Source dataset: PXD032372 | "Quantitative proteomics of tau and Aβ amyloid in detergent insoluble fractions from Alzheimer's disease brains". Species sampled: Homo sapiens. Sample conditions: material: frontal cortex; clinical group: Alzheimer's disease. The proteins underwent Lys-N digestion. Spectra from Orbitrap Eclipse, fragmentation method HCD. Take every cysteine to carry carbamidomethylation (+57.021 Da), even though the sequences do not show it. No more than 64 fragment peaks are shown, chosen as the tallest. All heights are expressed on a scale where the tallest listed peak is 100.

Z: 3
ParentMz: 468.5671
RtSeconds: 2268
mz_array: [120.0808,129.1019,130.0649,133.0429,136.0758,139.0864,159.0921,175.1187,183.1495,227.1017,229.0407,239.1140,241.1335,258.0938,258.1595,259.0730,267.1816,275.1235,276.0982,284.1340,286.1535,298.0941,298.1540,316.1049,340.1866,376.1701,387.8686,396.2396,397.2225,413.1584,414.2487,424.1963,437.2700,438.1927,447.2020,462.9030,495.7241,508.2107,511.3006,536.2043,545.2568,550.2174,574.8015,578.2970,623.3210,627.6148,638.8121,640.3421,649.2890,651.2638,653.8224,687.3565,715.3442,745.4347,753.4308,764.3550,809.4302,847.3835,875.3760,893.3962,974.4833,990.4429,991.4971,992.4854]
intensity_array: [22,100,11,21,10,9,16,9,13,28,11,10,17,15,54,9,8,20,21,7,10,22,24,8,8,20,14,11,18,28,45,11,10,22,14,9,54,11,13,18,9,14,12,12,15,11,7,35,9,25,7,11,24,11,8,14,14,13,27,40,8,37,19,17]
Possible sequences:
#1 KWVPEITHHCP | confident, 99%
Modified residues: only the fixed ones
Calculated monoisotopic mass: 1402.6816 Da
Error: -1.5 ppm
Matched intensity: 59%
What each peak is: 276.0982 -> y2+, 413.1584 -> y3+, 550.2174 -> y4+, 651.2638 -> y5+, 764.3550 -> y6+, 893.3962 -> y7+, 447.2020 -> y7++, 990.4429 -> y8+, 495.7241 -> y8++, 545.2568 -> y9++, 414.2487 -> b3+, 511.3006 -> b4+, 640.3421 -> b5+, 753.4308 -> b6+, 875.3760 -> y7-H2O+, 438.1927 -> y7-H2O++, 298.1540 -> b2-NH3+, 396.2396 -> b3-H2O+, 397.2225 -> b3-NH3+, 623.3210 -> b5-NH3+, 227.1017 -> int(PE), 239.1140 -> int(TH), 258.1595 -> int(WV-CO), 275.1235 -> int(HH), 286.1535 -> int(WV), 298.0941 -> int(HC), 340.1866 -> int(PEI), 376.1701 -> int(THH), 536.2043 -> int(THHC), 133.0429 -> C(cam) immonium, 159.0921 -> W immonium